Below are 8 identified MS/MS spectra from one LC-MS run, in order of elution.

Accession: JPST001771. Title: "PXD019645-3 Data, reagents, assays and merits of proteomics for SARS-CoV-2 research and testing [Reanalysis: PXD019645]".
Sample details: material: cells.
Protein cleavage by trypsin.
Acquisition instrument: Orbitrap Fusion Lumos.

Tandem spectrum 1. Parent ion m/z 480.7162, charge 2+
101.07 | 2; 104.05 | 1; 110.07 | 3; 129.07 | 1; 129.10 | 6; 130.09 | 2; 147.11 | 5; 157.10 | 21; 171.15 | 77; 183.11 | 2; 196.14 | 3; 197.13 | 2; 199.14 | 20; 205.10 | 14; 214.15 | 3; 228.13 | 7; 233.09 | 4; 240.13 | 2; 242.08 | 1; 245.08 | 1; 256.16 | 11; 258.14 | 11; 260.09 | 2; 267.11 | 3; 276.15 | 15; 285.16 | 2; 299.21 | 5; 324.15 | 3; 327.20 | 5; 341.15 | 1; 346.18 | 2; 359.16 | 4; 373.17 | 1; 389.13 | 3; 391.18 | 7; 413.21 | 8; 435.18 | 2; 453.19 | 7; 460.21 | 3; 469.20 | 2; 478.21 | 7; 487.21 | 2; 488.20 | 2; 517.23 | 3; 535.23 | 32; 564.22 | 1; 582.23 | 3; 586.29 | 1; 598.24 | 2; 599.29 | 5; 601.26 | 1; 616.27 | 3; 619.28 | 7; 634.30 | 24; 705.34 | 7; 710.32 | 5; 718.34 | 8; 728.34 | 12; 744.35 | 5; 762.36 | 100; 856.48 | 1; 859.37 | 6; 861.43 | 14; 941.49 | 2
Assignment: TMEWHEK, almost certain
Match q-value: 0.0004
Peak annotations:
* 276.15 = y2
* 205.10 = a2
* 728.34 = y5
* 258.14 = y2-H2O
* 413.21 = y3
* 129.10 = y1-H2O
* 859.37 = y6
* 599.29 = y4
* 147.11 = y1
* 710.32 = y5-H2O
* 233.09 = b2
* 110.07 = imm(H)
* 130.09 = y1-NH3
* 104.05 = imm(M)

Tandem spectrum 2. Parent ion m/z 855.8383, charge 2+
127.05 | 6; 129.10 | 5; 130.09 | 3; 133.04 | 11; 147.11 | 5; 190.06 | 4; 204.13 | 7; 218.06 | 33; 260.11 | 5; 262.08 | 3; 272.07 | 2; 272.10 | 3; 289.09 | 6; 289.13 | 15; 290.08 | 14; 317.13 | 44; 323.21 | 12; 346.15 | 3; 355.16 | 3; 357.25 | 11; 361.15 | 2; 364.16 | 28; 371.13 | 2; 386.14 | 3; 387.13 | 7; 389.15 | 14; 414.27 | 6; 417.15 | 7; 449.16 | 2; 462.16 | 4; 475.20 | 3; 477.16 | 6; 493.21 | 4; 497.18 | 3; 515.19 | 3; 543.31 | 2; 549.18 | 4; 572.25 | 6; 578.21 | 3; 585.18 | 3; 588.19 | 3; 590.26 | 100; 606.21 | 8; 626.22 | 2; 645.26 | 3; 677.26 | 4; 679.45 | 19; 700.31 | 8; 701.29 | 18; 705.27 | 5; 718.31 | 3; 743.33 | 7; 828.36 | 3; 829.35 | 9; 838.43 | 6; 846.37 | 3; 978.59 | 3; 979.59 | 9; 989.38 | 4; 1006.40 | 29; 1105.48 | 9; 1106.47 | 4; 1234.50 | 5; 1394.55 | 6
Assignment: C[Carbamidomethyl]GVC[Carbamidomethyl]EVC[Carbamidomethyl]QQPEC[Carbamidomethyl]GK, almost certain
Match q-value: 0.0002
Peak annotations:
* 590.26 = y5
* 317.13 = b3
* 218.06 = b2
* 1006.40 = y8
* 364.16 = y3
* 701.29 = y6-NH3
* 289.13 = a3
* 290.08 = int(C[Carbamidomethyl]E)
* 389.15 = int(VC[Carbamidomethyl]E)
* 133.04 = a1
* 1105.48 = y9
* 829.35 = y7-NH3
* 606.21 = b5
* 700.31 = y6-H2O
* 204.13 = y2
* 387.13 = int(PEC[Carbamidomethyl])
* 417.15 = int(C[Carbamidomethyl]QQ)
* 289.09 = int(C[Carbamidomethyl]Q)
* 1394.55 = y11
* 477.16 = b4
* 572.25 = y5-H2O
* 129.10 = y1-H2O
* 705.27 = b6
* 147.11 = y1
* 260.11 = int(VC[Carbamidomethyl])
* 1234.50 = y10
* 190.06 = a2
* 493.21 = y4
* 989.38 = y8-NH3
* 549.18 = int(C[Carbamidomethyl]EVC[Carbamidomethyl])
* 846.37 = y7
* 515.19 = int(QPEC[Carbamidomethyl])
* 262.08 = int(C[Carbamidomethyl]E-CO)
* 346.15 = y3-H2O
* 475.20 = y4-H2O
* 828.36 = y7-H2O
* 130.09 = y1-NH3
* 355.16 = int(QPE)
* 718.31 = y6
* 588.19 = b5-H2O
* 449.16 = a4
* 272.07 = int(C[Carbamidomethyl]E-H2O)

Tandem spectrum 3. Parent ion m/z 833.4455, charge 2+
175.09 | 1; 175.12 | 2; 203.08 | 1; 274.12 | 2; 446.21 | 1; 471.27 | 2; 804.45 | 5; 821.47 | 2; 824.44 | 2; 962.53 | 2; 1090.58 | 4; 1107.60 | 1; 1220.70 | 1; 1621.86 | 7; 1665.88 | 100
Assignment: AMAATLGAGTPPRPQAR, highly likely
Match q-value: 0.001
Peak annotations:
* 1665.88 = precursor
* 804.45 = y7-NH3
* 1090.58 = y11-NH3
* 821.47 = y7
* 471.27 = y4
* 824.44 = precursor-H2O²⁺
* 274.12 = b3
* 962.53 = y9-NH3
* 175.12 = y1
* 203.08 = b2
* 175.09 = a2
* 1107.60 = y11
* 446.21 = b5
* 1220.70 = y12

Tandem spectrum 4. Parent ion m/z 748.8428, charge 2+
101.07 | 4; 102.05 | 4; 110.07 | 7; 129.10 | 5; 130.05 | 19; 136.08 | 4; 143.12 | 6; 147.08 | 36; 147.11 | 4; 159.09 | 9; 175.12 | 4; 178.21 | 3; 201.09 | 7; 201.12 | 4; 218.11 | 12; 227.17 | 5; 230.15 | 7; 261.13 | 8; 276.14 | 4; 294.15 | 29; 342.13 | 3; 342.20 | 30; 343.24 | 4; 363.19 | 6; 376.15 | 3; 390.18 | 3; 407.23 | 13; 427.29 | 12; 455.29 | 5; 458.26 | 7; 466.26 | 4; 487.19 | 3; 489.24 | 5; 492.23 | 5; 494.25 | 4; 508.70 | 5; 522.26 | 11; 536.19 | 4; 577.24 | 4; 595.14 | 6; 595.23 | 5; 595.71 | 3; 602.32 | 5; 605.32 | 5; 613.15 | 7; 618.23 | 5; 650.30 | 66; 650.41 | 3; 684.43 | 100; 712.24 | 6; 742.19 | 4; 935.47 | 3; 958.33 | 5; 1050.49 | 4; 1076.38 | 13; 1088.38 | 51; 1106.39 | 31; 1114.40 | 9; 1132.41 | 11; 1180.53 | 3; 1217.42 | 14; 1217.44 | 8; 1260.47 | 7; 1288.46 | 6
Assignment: GLM[Oxidation]EDTTQLETDK, highly likely
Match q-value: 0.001
Peak annotations:
* 143.12 = a2
* 363.19 = y3
* 605.32 = y5
* 129.10 = y1-H2O
* 492.23 = y4
* 1050.49 = y9
* 102.05 = imm(E)
* 101.07 = imm(Q)
* 147.11 = y1
* 935.47 = y8

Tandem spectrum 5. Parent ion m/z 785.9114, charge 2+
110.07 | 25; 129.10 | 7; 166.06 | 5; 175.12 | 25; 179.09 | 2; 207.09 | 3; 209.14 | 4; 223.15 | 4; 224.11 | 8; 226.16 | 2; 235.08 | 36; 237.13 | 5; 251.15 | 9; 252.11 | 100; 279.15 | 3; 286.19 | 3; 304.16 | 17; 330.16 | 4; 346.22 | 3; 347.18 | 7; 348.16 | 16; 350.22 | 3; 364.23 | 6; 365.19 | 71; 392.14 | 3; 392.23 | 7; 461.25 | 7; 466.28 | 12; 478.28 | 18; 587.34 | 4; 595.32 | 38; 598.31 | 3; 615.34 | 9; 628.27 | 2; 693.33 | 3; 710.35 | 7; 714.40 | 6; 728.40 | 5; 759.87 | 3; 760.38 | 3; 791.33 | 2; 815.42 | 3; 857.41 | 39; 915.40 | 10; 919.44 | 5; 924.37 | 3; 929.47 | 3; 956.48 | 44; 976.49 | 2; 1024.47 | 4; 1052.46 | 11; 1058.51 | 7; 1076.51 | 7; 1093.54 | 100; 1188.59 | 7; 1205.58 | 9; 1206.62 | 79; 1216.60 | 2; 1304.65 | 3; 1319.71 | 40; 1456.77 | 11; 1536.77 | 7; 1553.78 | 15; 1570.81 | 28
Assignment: NHLLHVFDEYKR, almost certain
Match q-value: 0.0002
Peak annotations:
* 252.11 = b2
* 1093.54 = y8
* 1206.62 = y9
* 365.19 = b3
* 956.48 = y7
* 1319.71 = y10
* 857.41 = y6
* 595.32 = y4
* 235.08 = b2-NH3
* 1570.81 = precursor
* 110.07 = imm(H)
* 175.12 = y1
* 478.28 = b4
* 348.16 = b3-NH3
* 466.28 = y3
* 1456.77 = y11
* 615.34 = b5
* 251.15 = int(HL)
* 224.11 = a2
* 347.18 = b3-H2O
* 710.35 = y5
* 461.25 = b4-NH3
* 1076.51 = y8-NH3
* 364.23 = int(HLL)
* 714.40 = b6
* 237.13 = int(HV)
* 587.34 = a5
* 223.15 = int(HL-CO)
* 350.22 = int(LHV)
* 598.31 = b5-NH3
* 392.14 = int(FDE)
* 286.19 = y2-NH3
* 976.49 = b8

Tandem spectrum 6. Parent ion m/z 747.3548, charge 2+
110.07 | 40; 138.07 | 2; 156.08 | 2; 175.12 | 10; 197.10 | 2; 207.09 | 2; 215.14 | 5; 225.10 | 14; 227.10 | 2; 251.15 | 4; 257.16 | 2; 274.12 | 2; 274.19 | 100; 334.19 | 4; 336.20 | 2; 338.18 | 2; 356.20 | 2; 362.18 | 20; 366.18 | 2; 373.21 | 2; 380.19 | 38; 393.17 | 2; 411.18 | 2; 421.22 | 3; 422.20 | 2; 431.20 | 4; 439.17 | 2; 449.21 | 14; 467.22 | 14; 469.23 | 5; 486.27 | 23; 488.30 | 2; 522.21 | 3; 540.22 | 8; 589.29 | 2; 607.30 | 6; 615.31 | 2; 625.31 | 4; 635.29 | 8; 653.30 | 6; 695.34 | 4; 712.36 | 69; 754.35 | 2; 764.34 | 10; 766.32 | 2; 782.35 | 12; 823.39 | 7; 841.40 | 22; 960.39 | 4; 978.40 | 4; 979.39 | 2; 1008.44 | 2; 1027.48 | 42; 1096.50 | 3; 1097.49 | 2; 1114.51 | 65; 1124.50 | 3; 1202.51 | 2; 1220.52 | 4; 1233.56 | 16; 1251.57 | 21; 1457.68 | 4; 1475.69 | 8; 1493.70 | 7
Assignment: ELHSWEPEPDVR, almost certain
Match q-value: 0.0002
Peak annotations:
* 274.19 = y2
* 712.36 = y6
* 1114.51 = y9
* 1027.48 = y8
* 110.07 = imm(H)
* 380.19 = b3
* 486.27 = y4
* 841.40 = y7
* 1251.57 = y10
* 362.18 = b3-H2O
* 1233.56 = y10-H2O
* 225.10 = int(HS)
* 449.21 = b4-H2O
* 467.22 = b4
* 782.35 = b6
* 175.12 = y1
* 764.34 = b6-H2O
* 540.22 = int(HSWE)
* 635.29 = b5-H2O
* 823.39 = y7-H2O
* 1493.70 = precursor
* 653.30 = b5
* 215.14 = a2
* 251.15 = int(LH)
* 625.31 = a5
* 431.20 = b7-H2O²⁺
* 1220.52 = b10
* 695.34 = y6-NH3
* 1096.50 = y9-H2O
* 227.10 = int(EP)
* 411.18 = int(HSW)
* 257.16 = y2-NH3
* 274.12 = int(SW)
* 338.18 = int(LHS)
* 754.35 = a6
* 1097.49 = y9-NH3
* 207.09 = int(HS-H2O)
* 197.10 = int(HS-CO)
* 1202.51 = b10-H2O
* 615.31 = y5
* 1008.44 = b8
* 393.17 = int(HSW-H2O)

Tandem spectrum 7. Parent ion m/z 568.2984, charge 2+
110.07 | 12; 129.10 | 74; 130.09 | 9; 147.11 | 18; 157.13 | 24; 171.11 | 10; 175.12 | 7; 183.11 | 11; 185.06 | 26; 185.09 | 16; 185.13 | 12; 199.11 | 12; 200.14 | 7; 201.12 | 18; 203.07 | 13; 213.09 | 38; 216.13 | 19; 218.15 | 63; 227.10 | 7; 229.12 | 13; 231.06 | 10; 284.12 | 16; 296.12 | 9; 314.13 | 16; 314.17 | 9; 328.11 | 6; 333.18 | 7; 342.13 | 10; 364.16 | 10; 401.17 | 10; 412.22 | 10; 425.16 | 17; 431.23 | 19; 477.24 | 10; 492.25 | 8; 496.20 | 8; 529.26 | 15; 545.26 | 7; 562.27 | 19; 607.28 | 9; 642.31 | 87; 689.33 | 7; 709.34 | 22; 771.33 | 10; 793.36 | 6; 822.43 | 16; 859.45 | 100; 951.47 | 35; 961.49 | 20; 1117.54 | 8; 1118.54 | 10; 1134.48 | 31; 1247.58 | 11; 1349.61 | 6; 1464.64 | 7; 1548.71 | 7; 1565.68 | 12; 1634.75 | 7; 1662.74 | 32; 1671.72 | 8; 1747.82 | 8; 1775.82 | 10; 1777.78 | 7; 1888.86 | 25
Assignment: AIELFHSYR, almost certain
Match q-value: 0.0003
Peak annotations:
* 951.47 = y7
* 157.13 = a2
* 709.34 = y5
* 562.27 = y4
* 822.43 = y6
* 110.07 = imm(H)
* 185.13 = b2
* 314.17 = b3
* 175.12 = y1

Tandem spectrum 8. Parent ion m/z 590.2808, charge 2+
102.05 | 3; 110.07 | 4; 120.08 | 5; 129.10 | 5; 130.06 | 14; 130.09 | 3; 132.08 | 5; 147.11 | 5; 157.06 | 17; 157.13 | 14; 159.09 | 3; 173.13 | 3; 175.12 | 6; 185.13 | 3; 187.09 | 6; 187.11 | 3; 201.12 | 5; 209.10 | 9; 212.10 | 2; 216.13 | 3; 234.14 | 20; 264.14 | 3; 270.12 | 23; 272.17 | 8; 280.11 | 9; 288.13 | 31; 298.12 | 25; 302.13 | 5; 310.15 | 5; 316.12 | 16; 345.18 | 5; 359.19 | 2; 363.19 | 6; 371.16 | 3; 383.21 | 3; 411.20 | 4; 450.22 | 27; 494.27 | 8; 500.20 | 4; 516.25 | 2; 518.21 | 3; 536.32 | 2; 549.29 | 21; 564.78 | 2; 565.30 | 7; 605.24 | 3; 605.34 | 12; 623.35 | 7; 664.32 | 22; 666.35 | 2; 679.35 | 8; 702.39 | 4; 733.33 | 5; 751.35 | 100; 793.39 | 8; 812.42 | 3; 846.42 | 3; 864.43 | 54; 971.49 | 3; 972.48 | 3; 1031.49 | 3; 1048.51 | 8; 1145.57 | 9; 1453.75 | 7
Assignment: EWISDVSESK, almost certain
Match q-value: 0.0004
Peak annotations:
* 751.35 = y7
* 864.43 = y8
* 288.13 = a2
* 450.22 = y4
* 298.12 = b2-H2O
* 664.32 = y6
* 549.29 = y5
* 234.14 = y2
* 316.12 = b2
* 363.19 = y3
* 129.10 = y1-H2O
* 147.11 = y1
* 302.13 = int(SDV)
* 345.18 = y3-H2O
* 733.33 = y7-H2O
* 201.12 = int(IS)
* 411.20 = b3-H2O
* 130.09 = y1-NH3
* 846.42 = y8-H2O
* 216.13 = y2-H2O
* 102.05 = a1
* 159.09 = imm(W)
* 187.11 = int(VS)
* 173.13 = int(IS-CO)
* 516.25 = b4